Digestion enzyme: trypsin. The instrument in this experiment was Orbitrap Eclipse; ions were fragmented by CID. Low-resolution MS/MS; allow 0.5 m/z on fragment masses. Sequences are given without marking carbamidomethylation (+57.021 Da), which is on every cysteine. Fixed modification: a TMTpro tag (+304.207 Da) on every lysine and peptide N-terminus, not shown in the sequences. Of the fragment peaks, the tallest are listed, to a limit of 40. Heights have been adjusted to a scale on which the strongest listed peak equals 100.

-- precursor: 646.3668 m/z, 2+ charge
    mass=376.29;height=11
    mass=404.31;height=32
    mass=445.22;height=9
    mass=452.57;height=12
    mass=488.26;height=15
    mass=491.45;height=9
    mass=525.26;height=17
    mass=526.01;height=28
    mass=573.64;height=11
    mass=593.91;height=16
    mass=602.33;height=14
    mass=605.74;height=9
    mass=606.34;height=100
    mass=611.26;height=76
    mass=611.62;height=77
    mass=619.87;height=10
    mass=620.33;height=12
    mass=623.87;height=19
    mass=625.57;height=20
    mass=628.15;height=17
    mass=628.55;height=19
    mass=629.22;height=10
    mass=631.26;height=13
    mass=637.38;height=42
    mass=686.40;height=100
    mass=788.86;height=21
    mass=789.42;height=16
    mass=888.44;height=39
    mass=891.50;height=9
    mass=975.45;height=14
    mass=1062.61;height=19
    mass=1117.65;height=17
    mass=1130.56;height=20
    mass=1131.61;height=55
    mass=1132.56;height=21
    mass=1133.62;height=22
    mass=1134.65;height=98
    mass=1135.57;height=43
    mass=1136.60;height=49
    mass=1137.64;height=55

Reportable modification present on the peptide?
No, none.

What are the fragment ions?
{"y5": 445.22, "y7 +QL": 686.40, "y9 +SD": 888.44, "b1 +V": 404.31, "b2 +S": 491.45, "b3 +D": 606.34, "b7": 975.45, "b9 +AA": 1117.65, "a1": 376.29, "prec-H2O(2+)": 637.38}

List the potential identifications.
VSDQLGAAAR
Confidence in the match: confident

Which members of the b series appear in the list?
b1, b2, b3, b7 and b9.

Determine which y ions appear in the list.
y5, y7 and y9.

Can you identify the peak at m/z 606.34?
Ion b3 is the peak at m/z 606.34: the first 3 residues (VSD), charge 1+.